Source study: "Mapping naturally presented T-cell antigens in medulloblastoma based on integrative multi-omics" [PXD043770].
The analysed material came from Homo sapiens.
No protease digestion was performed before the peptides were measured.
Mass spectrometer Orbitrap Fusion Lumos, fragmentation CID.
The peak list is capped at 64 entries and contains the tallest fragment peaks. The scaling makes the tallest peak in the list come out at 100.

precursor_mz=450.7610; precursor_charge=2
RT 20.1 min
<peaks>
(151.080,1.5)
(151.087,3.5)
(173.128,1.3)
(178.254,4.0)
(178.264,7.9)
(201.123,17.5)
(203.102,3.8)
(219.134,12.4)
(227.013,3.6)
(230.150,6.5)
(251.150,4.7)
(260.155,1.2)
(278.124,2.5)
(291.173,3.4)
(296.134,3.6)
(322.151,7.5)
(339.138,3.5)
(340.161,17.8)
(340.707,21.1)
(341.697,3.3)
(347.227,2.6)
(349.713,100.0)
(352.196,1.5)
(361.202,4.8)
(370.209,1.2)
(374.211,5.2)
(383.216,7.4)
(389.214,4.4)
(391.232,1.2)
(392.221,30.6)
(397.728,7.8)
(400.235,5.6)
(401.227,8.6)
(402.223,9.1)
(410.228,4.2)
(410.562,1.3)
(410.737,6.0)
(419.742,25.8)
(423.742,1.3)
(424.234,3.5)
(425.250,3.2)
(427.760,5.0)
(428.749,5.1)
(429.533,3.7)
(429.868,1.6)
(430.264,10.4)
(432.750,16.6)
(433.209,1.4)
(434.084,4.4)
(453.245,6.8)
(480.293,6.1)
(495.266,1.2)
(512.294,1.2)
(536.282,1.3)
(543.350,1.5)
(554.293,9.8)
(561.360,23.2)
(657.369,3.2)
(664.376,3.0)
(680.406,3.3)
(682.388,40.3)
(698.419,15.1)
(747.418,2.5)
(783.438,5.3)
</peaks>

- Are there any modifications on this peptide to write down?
  No, nothing to report.

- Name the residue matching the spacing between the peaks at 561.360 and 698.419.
  The residue mass of histidine (H) is 137.059, which matches the gap of 137.059.

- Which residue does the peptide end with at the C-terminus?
  Valine (V)

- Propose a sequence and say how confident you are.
  1. TTHITKTV | 99%

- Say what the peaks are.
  [(201.12, "y2-H2O"), (203.10, "b2"), (219.13, "y2"), (230.15, "internal-TK"), (251.15, "internal-HI"), (322.15, "b3-H2O"), (340.16, "b3"), (340.71, "y6-H2O^2"), (341.70, "b6^2"), (347.23, "y3"), (349.71, "y6^2"), (352.20, "internal-THI"), (383.22, "b7-H2O^2"), (391.23, "y7-H2O^2"), (392.22, "b7^2"), (400.24, "y7^2"), (425.25, "a4"), (430.26, "y4-H2O"), (453.25, "b4"), (480.29, "internal-HITK"), (536.28, "b5-H2O"), (543.35, "y5-H2O"), (554.29, "b5"), (561.36, "y5"), (664.38, "b6-H2O"), (680.41, "y6-H2O"), (682.39, "b6"), (698.42, "y6"), (783.44, "b7")]

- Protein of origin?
  Band 4.1-like protein 2 (EPB41L2, O43491), residues 938 to 945 (other genes whose proteins hold it: 1).

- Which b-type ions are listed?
  b2, b3, b4, b5, b6 and b7.